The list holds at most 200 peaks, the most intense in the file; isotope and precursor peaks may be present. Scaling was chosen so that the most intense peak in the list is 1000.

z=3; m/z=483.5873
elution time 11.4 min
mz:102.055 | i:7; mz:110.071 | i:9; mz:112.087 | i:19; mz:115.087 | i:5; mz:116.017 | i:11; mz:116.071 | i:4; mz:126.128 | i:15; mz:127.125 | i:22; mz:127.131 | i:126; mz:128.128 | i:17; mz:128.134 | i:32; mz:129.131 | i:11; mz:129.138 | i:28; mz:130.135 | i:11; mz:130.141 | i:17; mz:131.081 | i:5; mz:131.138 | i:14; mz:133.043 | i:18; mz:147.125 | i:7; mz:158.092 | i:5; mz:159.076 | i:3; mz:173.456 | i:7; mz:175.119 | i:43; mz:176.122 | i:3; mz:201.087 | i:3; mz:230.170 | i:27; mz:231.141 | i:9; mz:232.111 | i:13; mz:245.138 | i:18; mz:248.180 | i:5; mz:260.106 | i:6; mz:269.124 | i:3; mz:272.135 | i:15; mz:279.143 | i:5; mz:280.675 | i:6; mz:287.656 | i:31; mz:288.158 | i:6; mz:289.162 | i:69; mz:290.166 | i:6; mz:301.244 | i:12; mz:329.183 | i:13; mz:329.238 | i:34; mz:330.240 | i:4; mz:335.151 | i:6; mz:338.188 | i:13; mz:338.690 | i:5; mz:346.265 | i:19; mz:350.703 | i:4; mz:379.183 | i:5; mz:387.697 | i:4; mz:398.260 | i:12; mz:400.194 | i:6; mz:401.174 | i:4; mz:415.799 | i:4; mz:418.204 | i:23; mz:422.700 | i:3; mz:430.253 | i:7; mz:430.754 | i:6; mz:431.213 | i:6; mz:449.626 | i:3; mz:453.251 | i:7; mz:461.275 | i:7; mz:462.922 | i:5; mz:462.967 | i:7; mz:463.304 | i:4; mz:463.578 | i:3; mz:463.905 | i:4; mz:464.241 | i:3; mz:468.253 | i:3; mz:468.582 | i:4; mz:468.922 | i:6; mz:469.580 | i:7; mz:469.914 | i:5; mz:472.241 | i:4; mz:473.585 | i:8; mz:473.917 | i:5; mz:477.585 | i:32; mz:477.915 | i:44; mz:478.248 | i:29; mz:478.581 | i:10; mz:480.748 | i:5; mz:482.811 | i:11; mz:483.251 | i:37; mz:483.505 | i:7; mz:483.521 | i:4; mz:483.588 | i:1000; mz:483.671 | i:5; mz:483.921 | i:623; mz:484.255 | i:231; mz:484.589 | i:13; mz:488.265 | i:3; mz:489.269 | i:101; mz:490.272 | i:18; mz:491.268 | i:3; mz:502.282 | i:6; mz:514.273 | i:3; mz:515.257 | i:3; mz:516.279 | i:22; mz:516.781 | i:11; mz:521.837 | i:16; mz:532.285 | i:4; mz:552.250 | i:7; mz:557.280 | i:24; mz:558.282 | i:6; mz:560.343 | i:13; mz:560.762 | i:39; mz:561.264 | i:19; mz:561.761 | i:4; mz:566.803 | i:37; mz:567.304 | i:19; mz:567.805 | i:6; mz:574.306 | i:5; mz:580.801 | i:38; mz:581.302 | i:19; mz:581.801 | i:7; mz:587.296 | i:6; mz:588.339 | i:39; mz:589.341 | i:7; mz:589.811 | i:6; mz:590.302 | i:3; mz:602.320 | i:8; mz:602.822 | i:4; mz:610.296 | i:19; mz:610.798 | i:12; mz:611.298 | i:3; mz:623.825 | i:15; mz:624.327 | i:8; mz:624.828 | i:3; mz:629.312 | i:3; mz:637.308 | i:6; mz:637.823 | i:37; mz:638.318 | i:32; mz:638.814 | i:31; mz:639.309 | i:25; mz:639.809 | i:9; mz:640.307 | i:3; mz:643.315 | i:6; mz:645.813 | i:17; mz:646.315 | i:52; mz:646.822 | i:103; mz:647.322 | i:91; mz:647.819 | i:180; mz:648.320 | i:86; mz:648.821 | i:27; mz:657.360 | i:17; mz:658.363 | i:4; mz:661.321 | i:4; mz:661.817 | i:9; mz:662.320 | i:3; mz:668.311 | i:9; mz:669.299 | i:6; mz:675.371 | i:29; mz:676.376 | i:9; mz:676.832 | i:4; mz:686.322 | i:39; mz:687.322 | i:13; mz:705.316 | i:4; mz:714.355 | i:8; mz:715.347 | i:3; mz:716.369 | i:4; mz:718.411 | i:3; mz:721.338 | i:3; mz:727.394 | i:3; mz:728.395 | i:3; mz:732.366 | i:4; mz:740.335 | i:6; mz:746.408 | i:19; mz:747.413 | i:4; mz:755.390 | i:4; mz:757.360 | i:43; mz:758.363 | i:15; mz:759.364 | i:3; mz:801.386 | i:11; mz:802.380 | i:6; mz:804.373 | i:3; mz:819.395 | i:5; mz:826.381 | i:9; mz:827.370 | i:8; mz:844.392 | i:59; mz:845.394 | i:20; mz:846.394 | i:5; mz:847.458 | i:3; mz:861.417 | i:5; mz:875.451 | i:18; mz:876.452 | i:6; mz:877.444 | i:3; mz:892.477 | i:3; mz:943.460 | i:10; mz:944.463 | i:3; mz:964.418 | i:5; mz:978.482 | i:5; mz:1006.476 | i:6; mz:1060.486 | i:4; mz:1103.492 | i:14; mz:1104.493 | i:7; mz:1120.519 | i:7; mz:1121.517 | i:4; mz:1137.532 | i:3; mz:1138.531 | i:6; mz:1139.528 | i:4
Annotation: 102.06 E immonium, 112.09 R-17 immonium, 126.13 tag reporter, 127.13 tag reporter, 127.13 tag reporter, 128.13 tag reporter, 128.13 tag reporter, 129.13 tag reporter, 129.14 tag reporter, 130.14 tag reporter, 130.14 tag reporter, 131.08 int(SA-28), 131.14 tag reporter, 133.04 C(cam) immonium, 158.09 y1-17, 159.08 int(SA), 175.12 y1, 176.12 y1 isotope, 201.09 int(AE), 230.17 tag ion, 232.11 int(C[+57.0215]V-28), 260.11 int(C[+57.0215]V), 272.14 y2-17, 279.14 y4-17^2, 287.66 y4^2, 288.16 y4^2 isotope, 289.16 y2, 290.17 y2 isotope, 301.24 a1, 329.24 b1, 330.24 b1 isotope, 379.18 y6-17^2, 387.70 y6^2, 400.19 y3-18, 401.17 y3-17, 418.20 y3, 422.70 y7-17^2, 431.21 y7^2, 461.28 a2, 477.59 prec-18^3, 477.92 prec-17^3, 478.25 prec-17^3 isotope, 478.58 prec-17^3 2nd isotope, 480.75 y8^2, 483.59 prec^3, 483.92 prec^3 isotope, 484.26 prec^3 2nd isotope, 484.59 prec^3 3rd isotope, 489.27 b2, 490.27 b2 isotope, 516.28 b7^2, 516.78 b7^2 isotope, 552.25 y9-17^2, 557.28 y4-17, 558.28 y4-17 isotope, 560.34 a3, 560.76 y9^2, 561.26 y9^2 isotope, 561.76 y9^2 2nd isotope, 574.31 y4, 580.80 b8^2, 581.30 b8^2 isotope, 581.80 b8^2 2nd isotope, 588.34 b3, 589.34 b3 isotope, 629.31 b9-17^2, 637.82 b9^2, 657.36 b4-18, 658.36 b4-18 isotope, 675.37 b4, 676.38 b4 isotope, 686.32 y5-17, 687.32 y5-17 isotope, 718.41 a5, 728.40 b5-18, 746.41 b5, 747.41 b5 isotope, 757.36 y6-17, 758.36 y6-17 isotope, 759.36 y6-17 2nd isotope, 844.39 y7-17, 845.39 y7-17 isotope, 846.39 y7-17 2nd isotope, 847.46 a6, 861.42 y7, 875.45 b6, 876.45 b6 isotope, 943.46 y8-17, 944.46 y8-17 isotope, 1103.49 y9-17, 1104.49 y9-17 isotope, 1120.52 y9, 1121.52 y9 isotope
Putative IDs: {"[+229.1629]-VC[+57.0215]VSAERENR": "secure, 99%"}
Modifications: a TMT 6/10/11-plex tag on the N-terminus and carbamidomethylation on C2 | Backbone bonds with an ion: 9 of 9 | Protein match: Outer dense fiber protein 1 (ODF1, Q14990) | Location: 148-157 | Taxon: Homo sapiens | Precursor neutral mass: 1447.740 Da | Residues whose order the peaks leave open: none

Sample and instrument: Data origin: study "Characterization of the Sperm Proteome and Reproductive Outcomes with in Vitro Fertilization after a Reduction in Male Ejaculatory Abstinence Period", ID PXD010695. Origin (species): Homo sapiens. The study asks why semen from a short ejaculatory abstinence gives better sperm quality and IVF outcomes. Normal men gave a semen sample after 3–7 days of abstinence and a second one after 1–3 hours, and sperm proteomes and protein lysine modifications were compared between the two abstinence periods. Sample conditions: material: sperm from semen; clinical group: normal. The digestion used trypsin. Fragment spectra were generated by HCD and measured on Orbitrap Fusion.